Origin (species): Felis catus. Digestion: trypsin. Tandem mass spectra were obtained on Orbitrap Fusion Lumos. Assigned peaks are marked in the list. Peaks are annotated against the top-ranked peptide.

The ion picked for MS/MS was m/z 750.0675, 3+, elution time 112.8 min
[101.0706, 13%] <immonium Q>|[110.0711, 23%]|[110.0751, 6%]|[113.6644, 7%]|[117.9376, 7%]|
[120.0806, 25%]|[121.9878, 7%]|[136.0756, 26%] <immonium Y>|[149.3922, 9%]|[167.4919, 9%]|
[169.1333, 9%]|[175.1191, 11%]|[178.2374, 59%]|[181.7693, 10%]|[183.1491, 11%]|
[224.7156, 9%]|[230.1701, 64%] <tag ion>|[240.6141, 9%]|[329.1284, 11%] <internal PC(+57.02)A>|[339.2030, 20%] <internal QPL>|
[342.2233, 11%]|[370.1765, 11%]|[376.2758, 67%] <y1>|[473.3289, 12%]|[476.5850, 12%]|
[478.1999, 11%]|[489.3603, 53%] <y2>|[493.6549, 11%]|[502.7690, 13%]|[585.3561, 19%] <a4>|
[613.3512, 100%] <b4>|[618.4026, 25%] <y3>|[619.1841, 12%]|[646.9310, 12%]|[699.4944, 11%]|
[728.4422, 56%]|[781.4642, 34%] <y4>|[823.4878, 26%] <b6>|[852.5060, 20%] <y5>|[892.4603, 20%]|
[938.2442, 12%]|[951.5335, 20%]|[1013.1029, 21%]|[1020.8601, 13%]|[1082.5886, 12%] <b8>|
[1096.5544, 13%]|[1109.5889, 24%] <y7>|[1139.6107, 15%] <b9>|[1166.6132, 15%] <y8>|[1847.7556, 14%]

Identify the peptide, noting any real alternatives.
(+229.16)-TGPQPLQMGPC(+57.02)AYEIK(+229.16) - high, 99%